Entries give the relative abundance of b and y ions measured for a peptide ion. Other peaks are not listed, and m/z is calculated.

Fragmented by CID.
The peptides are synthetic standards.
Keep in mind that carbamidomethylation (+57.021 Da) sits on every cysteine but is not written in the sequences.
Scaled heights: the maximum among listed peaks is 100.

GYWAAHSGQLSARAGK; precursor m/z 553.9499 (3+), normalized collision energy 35
221.092 3 b2
295.174 2 y6²⁺
351.716 2 y7²⁺
407.171 8 b3
444.257 3 y9²⁺
478.208 5 b4
479.712 3 b9²⁺
487.773 8 y10²⁺
502.310 5 y5
536.254 4 b10²⁺
549.246 2 b5
579.770 1 b11²⁺
589.342 15 y6
591.821 34 y12²⁺
627.339 41 y13²⁺
686.305 2 b6
693.339 2 b13²⁺
702.426 7 y7
720.379 100 y14²⁺
757.368 4 b15²⁺
830.358 1 b8
887.506 1 y9
958.417 5 b9
974.538 1 y10

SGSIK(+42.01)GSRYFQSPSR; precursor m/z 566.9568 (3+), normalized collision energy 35
175.119 2 y1
232.093 5 b3
258.145 6 b5²⁺
287.651 2 y5²⁺
330.172 2 b7²⁺
345.177 9 b4
359.204 10 y3
361.185 3 y6²⁺
408.222 8 b8²⁺
442.717 5 y7²⁺
446.236 30 y4
489.754 24 b9²⁺
515.282 24 b5
520.767 14 y8²⁺
574.294 16 y5
592.794 74 y10²⁺
627.317 19 b11²⁺
659.336 5 b7
670.833 5 b12²⁺
677.847 100 y11²⁺
719.360 5 b13²⁺
721.363 14 y6
734.389 37 y12²⁺
762.876 7 b14²⁺
777.905 18 y13²⁺
806.416 7 y14²⁺
815.437 4 b8
884.426 8 y7
978.500 2 b9

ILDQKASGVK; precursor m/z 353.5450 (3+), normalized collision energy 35
147.113 4 y1
227.175 18 b2
231.140 1 y5²⁺
299.682 2 b5²⁺
303.203 5 y3
335.200 15 b6²⁺
342.202 40 b3
359.216 10 y7²⁺
390.235 5 y4
407.227 2 b8²⁺
416.730 100 y8²⁺
461.272 10 y5
473.272 47 y9²⁺

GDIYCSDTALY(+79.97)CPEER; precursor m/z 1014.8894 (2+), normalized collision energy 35
304.162 3 y2
449.203 2 b4
530.257 25 y4
609.234 6 b5
690.288 100 y5
696.266 4 b6
790.792 7 y12²⁺
811.293 8 b7
872.323 18 y13²⁺
912.340 12 b8
928.865 4 y14²⁺
933.317 84 y6
983.378 37 b9
986.379 4 y15²⁺
1046.401 65 y7
1096.462 31 b10
1117.438 28 y8
1218.486 16 y9
1333.513 10 y10
1339.491 57 b11
1420.545 23 y11
1499.522 19 b12
1580.576 8 y12
1725.617 4 b14
1854.660 2 b15

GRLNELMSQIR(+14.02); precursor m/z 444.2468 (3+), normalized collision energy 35
189.135 16 y1
214.130 2 b2
215.642 5 y3²⁺
221.132 2 b4²⁺
259.158 25 y4²⁺
285.653 7 b5²⁺
302.219 41 y2
324.679 49 y5²⁺
327.214 5 b3
342.195 83 b6²⁺
381.221 11 y6²⁺
407.716 100 b7²⁺
430.277 41 y3
451.232 12 b8²⁺
502.763 3 y8²⁺
515.261 43 b9²⁺
517.309 99 y4
559.305 5 y9²⁺
570.299 29 b5
571.803 21 b10²⁺
637.356 2 y10²⁺
648.350 83 y5
683.383 30 b6
761.434 2 y6
814.424 12 b7
901.456 1 b8

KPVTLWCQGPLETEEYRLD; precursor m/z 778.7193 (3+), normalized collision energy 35
226.155 3 b2
247.129 12 y2
325.223 6 b3
363.221 6 b6²⁺
403.230 27 y3
412.693 6 y6²⁺
426.271 12 b4
443.236 12 b7²⁺
463.217 9 y7²⁺
507.266 21 b8²⁺
527.738 6 y8²⁺
535.776 18 b9²⁺
539.355 21 b5
566.293 67 y4
584.303 6 b10²⁺
632.806 55 y10²⁺
640.845 30 b11²⁺
661.317 33 y11²⁺
695.336 64 y5
705.366 61 b12²⁺
725.434 45 b6
755.890 42 b13²⁺
805.362 24 y13²⁺
820.411 18 b14²⁺
824.378 55 y6
884.932 27 b15²⁺
885.465 45 b7
898.401 9 y14²⁺
925.426 100 y7
954.943 9 y15²⁺
966.464 21 b16²⁺
1005.467 15 y16²⁺
1013.524 42 b8
1044.515 100 b17²⁺
1054.469 42 y8
1070.545 36 b9
1101.057 15 b18²⁺
1103.528 6 y18²⁺
1167.598 9 b10
1264.606 24 y10
1280.682 12 b11
1321.627 15 y11
1409.725 3 b12